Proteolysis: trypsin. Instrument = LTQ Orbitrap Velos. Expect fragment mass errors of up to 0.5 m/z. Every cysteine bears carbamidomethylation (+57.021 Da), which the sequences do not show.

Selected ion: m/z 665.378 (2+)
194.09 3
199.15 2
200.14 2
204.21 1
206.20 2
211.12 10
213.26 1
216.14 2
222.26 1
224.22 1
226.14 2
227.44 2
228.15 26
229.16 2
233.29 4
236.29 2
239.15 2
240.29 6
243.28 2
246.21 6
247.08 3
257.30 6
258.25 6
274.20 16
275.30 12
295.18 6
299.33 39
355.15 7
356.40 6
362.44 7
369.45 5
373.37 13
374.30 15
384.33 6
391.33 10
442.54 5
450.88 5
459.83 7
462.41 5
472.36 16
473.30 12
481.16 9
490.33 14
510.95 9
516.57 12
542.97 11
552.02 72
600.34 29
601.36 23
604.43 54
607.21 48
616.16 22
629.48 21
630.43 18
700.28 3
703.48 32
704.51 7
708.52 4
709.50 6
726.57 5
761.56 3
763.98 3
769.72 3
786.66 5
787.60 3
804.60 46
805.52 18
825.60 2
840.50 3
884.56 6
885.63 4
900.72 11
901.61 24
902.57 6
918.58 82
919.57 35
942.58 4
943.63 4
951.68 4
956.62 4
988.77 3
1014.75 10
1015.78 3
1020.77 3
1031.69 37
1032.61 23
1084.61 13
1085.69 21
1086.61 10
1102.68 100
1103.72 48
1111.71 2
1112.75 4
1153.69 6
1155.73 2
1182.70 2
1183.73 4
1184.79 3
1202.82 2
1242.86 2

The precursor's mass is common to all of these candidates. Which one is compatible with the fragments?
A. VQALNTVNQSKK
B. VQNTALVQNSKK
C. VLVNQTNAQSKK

Candidate A: VQALNTVNQSKK. Number of matched b and y ions: 18 for A, 11 for B and 8 for C.

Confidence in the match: 99%
Interpreted peaks: b2-NH3 = 211.12, b2 = 228.15, y2-H2O = 257.30, y2-NH3 = 258.25, y2 = 275.30, b3 = 299.33, y3 = 362.44, a4 = 384.33, y8^2 = 459.83, y4-H2O = 472.36, y4 = 490.33, y9^2 = 516.57, y10-H2O^2 = 542.97, y10^2 = 552.02, y5 = 604.43, y11^2 = 616.16, y6 = 703.48, y6 isotope = 704.51, b7-H2O = 708.52, b7-NH3 = 709.50, b7 = 726.57, y7 = 804.60, y7 isotope = 805.52, b8 = 840.50, y8-NH3 = 901.61, y8-NH3 isotope = 902.57, y8 = 918.58, y8 isotope = 919.57, y9 = 1031.69, y9 isotope = 1032.61, y10-H2O = 1084.61, y10-NH3 = 1085.69, y10-NH3 isotope = 1086.61, y10 = 1102.68, y10 isotope = 1103.72, b11 = 1183.73, b11 isotope = 1184.79